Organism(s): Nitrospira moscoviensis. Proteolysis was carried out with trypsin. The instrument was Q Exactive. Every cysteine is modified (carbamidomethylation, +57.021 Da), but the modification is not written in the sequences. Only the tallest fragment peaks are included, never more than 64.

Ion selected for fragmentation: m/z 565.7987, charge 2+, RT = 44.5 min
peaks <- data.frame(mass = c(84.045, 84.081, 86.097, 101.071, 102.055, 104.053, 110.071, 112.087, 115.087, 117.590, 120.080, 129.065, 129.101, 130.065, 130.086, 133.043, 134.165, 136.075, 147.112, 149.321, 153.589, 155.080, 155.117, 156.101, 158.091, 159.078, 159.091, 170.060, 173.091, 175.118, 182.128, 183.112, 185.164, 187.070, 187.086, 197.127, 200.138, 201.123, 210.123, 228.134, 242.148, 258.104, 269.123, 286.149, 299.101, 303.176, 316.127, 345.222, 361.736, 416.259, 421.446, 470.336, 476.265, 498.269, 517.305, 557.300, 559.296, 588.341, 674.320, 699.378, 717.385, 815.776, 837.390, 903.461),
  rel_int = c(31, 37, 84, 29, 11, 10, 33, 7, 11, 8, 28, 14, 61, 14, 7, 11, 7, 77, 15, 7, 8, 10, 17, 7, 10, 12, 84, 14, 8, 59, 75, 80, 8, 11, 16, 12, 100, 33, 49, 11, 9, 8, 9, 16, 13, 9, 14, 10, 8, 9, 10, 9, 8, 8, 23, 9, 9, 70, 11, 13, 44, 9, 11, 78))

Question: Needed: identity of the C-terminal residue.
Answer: Arginine [R].

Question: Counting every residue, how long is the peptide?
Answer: Peptide length = 9 residues.

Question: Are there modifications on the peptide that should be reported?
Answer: None to report.

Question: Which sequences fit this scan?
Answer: QVWEATLQR (99%)

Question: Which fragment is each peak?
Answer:
  175.12 y(1)
  303.18 y(2)
  416.26 y(3)
  517.31 y(4)
  588.34 y(5)
  717.39 y(6)
  903.46 y(7)
  228.13 b(2)
  158.09 y(1)-NH3
  286.15 y(2)-NH3
  699.38 y(6)-H2O
  210.12 b(2)-H2O
  101.07 a(1)
  200.14 a(2)
  155.08 AT-H2O internal
  173.09 AT internal
  242.15 LQ internal
  316.13 WE internal
  84.05 imm E-H2O
  86.10 imm L/I
  102.06 imm E
  112.09 imm R-NH3
  159.09 imm W